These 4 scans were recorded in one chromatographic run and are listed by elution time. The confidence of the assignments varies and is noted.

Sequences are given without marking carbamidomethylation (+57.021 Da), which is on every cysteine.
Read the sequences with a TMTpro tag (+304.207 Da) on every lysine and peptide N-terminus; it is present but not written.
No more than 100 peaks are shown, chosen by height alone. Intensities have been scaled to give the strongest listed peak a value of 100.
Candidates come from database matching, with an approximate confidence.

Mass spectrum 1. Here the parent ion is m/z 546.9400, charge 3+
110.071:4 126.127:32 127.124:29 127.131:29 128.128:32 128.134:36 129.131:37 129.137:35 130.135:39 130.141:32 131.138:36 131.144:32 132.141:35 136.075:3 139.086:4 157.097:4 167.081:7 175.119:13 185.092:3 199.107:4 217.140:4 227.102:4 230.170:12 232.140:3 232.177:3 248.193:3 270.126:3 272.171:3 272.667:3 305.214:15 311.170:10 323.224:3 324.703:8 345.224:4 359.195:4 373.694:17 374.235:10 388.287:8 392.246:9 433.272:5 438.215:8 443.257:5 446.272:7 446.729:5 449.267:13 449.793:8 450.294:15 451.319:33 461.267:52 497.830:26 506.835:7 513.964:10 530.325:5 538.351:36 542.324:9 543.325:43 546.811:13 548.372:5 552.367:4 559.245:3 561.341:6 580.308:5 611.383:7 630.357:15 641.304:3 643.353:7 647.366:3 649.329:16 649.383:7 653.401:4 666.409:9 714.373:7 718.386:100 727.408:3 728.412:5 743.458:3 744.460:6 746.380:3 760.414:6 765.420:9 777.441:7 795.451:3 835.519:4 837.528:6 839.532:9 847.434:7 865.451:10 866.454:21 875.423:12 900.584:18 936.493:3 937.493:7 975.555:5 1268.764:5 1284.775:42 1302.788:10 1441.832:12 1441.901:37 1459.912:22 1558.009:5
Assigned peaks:
y1 +K 451.319
y2 +S 538.351
y3 +Q 666.409
y4 +E 795.451
b1 +S 392.246
b2 +G 449.267
b3 +M 580.308
y3-NH3 649.383
y3-H2O++ 324.703
y4-H2O 777.441
b4-H3PO4 649.329
b5-H3PO4 746.380
b6-H3PO4 875.423
intact tag 305.214
reporter 126.127
reporter 127.124
reporter 127.131
reporter 128.128
reporter 128.134
reporter 129.131
reporter 129.137
reporter 130.135
reporter 130.141
reporter 131.138
reporter 131.144
reporter 132.141
Best candidate: SGMS[Phospho]PEQSK
How sure: very high, 99%

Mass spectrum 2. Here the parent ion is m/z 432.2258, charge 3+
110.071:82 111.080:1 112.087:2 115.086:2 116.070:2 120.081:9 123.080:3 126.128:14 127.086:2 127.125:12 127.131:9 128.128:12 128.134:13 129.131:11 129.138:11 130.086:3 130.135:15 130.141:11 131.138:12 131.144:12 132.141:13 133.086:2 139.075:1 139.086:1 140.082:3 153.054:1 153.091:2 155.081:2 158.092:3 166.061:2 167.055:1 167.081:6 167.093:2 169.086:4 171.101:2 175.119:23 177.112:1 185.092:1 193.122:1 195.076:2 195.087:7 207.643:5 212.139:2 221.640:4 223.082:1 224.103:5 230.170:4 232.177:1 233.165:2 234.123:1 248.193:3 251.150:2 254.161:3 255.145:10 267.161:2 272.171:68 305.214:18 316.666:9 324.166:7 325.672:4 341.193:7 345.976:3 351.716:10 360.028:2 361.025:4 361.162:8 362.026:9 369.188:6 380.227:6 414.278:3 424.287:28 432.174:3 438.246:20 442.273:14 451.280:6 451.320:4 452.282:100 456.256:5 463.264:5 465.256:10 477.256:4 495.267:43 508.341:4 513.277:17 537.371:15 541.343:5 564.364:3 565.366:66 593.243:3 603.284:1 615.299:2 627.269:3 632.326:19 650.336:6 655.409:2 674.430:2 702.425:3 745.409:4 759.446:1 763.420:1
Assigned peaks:
y1 +R 175.119
y2 +P 272.171
y5 +GPS[Phospho] 593.243
b1 +F 452.282
b2 +I 565.366
b3 +H 702.425
b3++ 351.716
b4 +G 759.446
b4++ 380.227
y1-NH3 158.092
y2-H2O 254.161
y2-NH3 255.145
y3-H3PO4 341.193
y3-H3PO4++ 171.101
y4-H3PO4 438.246
y5-H3PO4 495.267
y6-H3PO4 632.326
y6-H3PO4++ 316.666
y7-H3PO4 745.409
b6-H3PO4++ 463.264
a1 424.287
a2 537.371
a3 674.430
internal GP-CO 127.086
internal GP 155.081
internal HG-CO 167.093
internal HG 195.087
internal IH 251.150
Imm-H 110.071
Imm-R-NH3 112.087
Imm-F 120.081
intact tag 305.214
reporter 126.128
reporter 127.125
reporter 127.131
reporter 128.128
reporter 128.134
reporter 129.131
reporter 129.138
reporter 130.135
reporter 130.141
reporter 131.138
reporter 131.144
reporter 132.141
Best candidate: FIHGPS[Phospho]PR
How sure: very high, 99%

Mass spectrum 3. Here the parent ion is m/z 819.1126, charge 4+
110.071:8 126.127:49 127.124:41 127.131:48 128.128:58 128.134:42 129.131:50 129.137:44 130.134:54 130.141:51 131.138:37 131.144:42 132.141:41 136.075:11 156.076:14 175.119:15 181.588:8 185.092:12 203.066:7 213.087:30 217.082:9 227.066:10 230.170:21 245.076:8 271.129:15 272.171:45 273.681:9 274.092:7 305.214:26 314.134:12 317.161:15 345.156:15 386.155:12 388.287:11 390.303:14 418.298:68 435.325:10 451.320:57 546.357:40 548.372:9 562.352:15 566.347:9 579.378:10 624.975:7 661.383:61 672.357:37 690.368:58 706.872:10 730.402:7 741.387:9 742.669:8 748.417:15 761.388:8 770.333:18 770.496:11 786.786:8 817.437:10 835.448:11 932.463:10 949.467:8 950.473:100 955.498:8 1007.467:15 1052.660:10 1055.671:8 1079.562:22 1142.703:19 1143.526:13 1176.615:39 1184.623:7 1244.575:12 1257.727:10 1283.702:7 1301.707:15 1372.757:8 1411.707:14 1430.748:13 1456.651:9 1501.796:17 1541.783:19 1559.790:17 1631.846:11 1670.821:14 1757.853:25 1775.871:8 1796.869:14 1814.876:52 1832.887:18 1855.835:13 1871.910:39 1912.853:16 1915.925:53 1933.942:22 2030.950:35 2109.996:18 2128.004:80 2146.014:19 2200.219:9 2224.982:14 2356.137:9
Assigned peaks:
y1 +R 175.119
y2 +P 272.171
y6 770.333
b1 +L 418.298
b2 +Q 546.357
b3 +D 661.383
b4 +S 748.417
b5 +S 835.448
b6 +D 950.473
y6-H3PO4 672.357
y12-H3PO4 1301.707
y13-H3PO4 1430.748
y14-H3PO4 1559.790
y16-H3PO4 1775.871
y16-H2O 1855.835
y17-H3PO4 1832.887
y17-H2O 1912.853
b4-H2O 730.402
b5-H2O 817.437
b6-H2O 932.463
a1 390.303
Imm-H 110.071
intact tag 305.214
reporter 126.127
reporter 127.124
reporter 127.131
reporter 128.128
reporter 128.134
reporter 129.131
reporter 129.137
reporter 130.134
reporter 130.141
reporter 131.138
reporter 131.144
reporter 132.141
Best candidate: LQDSSDPDT[Phospho]GSEEEVSSRLSPPHS[Phospho]PR
How sure: very low, 35%
Close rivals: LQDSSDPDTGS[Phospho]EEEVSSRLSPPHS[Phospho]PR [very low, 30%]; LQDSSDPDT[Phospho]GSEEEVSSRLS[Phospho]PPHSPR [very low, 10%]; LQDSSDPDTGS[Phospho]EEEVSSRLS[Phospho]PPHSPR [very low, 10%]
Positional isomers that this scan does not fully resolve.

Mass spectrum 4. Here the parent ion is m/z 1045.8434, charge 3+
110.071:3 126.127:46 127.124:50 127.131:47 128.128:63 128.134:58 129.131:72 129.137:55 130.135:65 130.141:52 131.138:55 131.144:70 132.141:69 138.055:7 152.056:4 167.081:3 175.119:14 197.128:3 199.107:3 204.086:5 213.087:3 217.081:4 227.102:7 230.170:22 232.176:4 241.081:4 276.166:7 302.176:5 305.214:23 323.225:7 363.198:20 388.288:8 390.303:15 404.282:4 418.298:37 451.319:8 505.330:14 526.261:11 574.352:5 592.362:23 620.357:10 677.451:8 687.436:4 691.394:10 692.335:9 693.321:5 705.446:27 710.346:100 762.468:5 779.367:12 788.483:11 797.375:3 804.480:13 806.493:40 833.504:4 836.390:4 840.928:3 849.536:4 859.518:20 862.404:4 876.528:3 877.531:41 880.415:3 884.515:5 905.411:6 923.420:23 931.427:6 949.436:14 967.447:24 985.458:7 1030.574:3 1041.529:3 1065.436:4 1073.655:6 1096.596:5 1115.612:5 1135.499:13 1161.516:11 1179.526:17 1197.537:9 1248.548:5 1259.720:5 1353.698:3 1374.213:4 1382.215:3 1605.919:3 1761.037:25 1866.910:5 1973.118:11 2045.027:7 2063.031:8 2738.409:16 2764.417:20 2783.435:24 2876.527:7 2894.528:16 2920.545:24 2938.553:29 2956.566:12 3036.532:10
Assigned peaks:
y1 +R 175.119
y2 +T 276.166
y3 +S 363.198
y4 +Y 526.261
y6 +PS 710.346
b1 +L 418.298
b2 +S 505.330
b3 +S 592.362
b4 +L 705.446
b5 +T 806.493
b6 +A 877.531
b8 +PV 1073.655
b10 +GE 1259.720
y6-H2O 692.335
y6-NH3 693.321
y7-H3PO4 779.367
y8-H3PO4 880.415
y9-H3PO4 967.447
y11-H3PO4 1179.526
b3-H2O 574.352
b4-H2O 687.436
b5-H2O 788.483
b6-H2O 859.518
b12-H3PO4 1761.037
b14-H3PO4 1973.118
b15-H3PO4++ 1030.574
a1 390.303
a4 677.451
a6 849.536
internal PV 197.128
internal PD 213.087
intact tag 305.214
reporter 126.127
reporter 127.124
reporter 127.131
reporter 128.128
reporter 128.134
reporter 129.131
reporter 129.137
reporter 130.135
reporter 130.141
reporter 131.138
reporter 131.144
reporter 132.141
Best candidate: LSSLTAPVGEKS[Phospho]PDSTS[Phospho]PSYSTR
How sure: moderate, 75%
Close rivals: LSSLTAPVGEKS[Phospho]PDST[Phospho]SPSYSTR [very low, 20%]; LSSLTAPVGEKS[Phospho]PDS[Phospho]TSPSYSTR [very low, 5%]
Positional isomers that this scan does not fully resolve.

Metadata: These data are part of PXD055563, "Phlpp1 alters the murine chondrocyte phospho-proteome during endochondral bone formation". The biological material was derived from Mus musculus. The peptides result from digestion with trypsin. MS/MS acquired on Orbitrap Fusion Lumos.